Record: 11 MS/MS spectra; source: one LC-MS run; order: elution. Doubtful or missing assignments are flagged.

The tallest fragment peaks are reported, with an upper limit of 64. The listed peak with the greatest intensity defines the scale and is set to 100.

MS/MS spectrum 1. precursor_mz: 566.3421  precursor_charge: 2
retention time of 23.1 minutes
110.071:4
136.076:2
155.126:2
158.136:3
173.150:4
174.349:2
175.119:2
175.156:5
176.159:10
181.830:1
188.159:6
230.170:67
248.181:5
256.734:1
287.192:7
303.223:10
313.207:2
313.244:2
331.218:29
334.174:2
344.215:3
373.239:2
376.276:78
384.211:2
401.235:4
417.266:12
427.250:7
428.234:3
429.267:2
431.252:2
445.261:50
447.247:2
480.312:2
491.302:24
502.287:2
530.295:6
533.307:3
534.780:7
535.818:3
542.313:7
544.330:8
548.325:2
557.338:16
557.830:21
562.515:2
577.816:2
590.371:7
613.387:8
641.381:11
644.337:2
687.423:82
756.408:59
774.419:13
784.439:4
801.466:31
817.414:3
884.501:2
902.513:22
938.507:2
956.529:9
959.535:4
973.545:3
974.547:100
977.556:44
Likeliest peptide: none found

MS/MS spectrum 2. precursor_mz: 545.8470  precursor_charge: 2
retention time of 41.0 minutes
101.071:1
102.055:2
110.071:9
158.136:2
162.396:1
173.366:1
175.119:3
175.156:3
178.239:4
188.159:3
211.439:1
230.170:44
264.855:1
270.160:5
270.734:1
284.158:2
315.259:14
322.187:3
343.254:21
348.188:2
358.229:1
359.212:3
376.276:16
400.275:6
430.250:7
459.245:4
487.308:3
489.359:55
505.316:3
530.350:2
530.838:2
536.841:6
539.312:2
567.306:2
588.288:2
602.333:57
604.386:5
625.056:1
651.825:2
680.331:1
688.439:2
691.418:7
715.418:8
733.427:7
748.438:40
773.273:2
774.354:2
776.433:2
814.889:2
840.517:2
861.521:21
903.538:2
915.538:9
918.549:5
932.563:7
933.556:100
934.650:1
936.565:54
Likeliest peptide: no peptide assigned

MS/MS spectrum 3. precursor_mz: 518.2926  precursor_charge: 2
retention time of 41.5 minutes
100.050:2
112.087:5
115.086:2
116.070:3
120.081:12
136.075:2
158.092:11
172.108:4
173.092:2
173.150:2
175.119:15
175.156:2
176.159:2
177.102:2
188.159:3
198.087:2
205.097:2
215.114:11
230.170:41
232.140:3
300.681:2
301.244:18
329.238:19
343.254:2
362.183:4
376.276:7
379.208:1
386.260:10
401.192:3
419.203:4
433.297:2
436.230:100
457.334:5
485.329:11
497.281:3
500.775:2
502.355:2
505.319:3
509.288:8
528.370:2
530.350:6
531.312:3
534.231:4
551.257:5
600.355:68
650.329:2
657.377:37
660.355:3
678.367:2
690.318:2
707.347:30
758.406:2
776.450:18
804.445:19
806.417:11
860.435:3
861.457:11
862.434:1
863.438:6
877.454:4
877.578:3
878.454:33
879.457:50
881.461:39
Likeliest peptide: unidentified

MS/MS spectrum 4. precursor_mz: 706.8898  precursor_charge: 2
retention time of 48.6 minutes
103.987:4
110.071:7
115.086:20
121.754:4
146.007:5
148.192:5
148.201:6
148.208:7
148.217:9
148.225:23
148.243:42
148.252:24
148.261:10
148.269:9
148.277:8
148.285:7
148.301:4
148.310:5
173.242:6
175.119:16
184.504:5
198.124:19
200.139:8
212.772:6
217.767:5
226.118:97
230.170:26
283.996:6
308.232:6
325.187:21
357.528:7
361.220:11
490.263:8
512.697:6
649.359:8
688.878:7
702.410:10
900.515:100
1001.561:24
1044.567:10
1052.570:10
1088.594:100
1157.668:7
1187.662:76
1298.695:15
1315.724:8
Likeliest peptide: no peptide assigned

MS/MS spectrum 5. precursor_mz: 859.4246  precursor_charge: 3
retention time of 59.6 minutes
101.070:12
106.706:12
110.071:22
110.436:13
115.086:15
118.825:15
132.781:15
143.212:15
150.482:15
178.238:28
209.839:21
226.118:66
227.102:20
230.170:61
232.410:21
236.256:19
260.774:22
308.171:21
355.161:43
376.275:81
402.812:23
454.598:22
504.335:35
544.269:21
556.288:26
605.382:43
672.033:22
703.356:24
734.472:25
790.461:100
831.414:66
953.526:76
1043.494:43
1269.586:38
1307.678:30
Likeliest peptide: no confident match

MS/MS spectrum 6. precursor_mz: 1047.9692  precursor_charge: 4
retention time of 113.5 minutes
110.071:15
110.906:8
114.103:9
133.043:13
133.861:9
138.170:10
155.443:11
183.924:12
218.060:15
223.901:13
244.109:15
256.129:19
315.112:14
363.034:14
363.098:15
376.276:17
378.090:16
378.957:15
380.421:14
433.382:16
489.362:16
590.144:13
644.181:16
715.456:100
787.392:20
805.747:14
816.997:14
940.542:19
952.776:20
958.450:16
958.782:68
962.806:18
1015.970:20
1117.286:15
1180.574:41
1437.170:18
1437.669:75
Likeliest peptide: no peptide assigned

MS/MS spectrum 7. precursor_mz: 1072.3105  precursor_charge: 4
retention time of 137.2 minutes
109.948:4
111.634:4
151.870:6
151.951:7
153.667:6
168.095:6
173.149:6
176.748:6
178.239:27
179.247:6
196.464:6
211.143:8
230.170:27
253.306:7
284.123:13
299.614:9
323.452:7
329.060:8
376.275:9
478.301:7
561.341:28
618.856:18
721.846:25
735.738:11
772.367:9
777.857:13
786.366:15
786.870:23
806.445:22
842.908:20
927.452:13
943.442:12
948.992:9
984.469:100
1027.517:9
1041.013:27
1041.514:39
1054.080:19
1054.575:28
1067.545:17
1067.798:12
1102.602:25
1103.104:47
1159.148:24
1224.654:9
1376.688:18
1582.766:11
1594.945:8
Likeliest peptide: unassigned

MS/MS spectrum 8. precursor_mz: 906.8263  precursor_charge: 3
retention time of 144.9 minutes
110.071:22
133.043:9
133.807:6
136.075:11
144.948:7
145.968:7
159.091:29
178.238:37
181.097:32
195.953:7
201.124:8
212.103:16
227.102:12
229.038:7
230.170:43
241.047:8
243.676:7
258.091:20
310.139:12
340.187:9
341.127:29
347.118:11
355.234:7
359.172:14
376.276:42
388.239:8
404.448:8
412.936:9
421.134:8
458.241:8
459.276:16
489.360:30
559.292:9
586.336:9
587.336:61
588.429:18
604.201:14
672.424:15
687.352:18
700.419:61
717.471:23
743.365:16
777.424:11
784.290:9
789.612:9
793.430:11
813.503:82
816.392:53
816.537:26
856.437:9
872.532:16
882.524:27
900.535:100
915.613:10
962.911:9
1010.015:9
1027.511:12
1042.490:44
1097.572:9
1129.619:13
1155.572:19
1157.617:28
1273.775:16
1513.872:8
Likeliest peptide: no reliable match

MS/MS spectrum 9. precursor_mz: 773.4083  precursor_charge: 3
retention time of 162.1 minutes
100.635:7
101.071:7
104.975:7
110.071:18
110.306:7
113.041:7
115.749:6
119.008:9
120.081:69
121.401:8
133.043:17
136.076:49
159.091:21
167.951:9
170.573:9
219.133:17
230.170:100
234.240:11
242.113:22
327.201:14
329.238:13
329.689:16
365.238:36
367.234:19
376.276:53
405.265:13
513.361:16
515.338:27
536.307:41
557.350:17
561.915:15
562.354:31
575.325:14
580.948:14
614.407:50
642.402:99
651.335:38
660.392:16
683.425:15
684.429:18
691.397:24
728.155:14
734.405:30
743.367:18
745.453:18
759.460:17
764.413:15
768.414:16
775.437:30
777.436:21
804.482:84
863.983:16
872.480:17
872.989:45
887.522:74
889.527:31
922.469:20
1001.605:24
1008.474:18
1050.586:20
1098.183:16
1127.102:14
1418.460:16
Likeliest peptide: [+229.1629]-VLMSVQYFLEDIDC[+57.0215]K[+229.1629] [0.98]
PTMs: a TMT 6/10/11-plex tag on the N-terminus, carbamidomethylation on C14 and a TMT 6/10/11-plex tag on K15
Calculated monoisotopic mass: 2317.2104 Da
Protein's organism: Felis catus
Matched peaks: Imm-Q at 101.071 | Imm-F at 120.081 | Imm-C(cam) at 133.043 | Imm-Y at 136.076 | intact tag at 230.170 | b1+ at 329.238 | y1+ at 376.276 | y2+ at 536.307 | y3+ at 651.335 | b4+ at 660.392 | b5+ at 759.460 | y4+ at 764.413 | b6+ at 887.522 | y6+ at 1008.474 | b7+ at 1050.586

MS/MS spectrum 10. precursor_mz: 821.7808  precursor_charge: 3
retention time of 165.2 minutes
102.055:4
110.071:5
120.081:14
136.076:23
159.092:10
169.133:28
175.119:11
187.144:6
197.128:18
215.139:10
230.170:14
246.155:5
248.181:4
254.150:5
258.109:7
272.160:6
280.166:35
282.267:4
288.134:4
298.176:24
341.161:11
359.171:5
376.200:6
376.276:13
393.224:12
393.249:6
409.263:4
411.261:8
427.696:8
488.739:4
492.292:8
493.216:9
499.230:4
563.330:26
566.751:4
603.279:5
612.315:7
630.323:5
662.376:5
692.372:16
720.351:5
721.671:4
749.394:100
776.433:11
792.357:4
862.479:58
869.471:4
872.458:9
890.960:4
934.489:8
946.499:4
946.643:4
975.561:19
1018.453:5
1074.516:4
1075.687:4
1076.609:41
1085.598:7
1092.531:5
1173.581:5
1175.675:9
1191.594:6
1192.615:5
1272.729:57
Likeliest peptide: unknown

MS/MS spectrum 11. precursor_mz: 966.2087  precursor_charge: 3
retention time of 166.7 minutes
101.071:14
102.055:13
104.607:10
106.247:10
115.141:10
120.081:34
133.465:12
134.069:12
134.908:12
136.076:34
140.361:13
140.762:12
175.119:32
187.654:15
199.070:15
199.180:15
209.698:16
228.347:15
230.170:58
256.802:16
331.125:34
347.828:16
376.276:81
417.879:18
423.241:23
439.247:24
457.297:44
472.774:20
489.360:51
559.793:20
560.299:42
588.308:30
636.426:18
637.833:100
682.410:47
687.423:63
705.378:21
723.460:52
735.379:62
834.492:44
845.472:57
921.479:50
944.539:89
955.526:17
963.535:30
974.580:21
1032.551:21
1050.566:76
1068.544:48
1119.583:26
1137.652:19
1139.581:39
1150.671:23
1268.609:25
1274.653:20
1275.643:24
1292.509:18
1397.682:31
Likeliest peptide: [+229.1629]-TATALFESPLSATVQDALQSFLK[+229.1629] [0.90]
PTMs: a TMT 6/10/11-plex tag on the N-terminus and a TMT 6/10/11-plex tag on K23
Calculated monoisotopic mass: 2895.5999 Da
Protein's organism: Felis catus
Matched peaks: Imm-Q at 101.071 | Imm-E at 102.055 | Imm-F at 120.081 | intact tag at 230.170 | y1+ at 376.276 | y2+ at 489.360 | y3+ at 636.426 | b5+ at 687.423 | y4+ at 723.460 | b6+ at 834.492 | b7+ at 963.535 | b8-H2O+ at 1032.551 | b8+ at 1050.566 | y8+ at 1150.671

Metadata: The specimen is from Felis catus. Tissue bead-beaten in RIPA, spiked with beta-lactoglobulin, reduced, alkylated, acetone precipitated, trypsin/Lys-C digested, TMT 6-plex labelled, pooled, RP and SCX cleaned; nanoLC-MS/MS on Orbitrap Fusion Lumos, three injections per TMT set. Experimental condition: material: kidney medulla. Peptides were generated by digestion with trypsin. Tandem mass spectra were obtained on Orbitrap Fusion Lumos.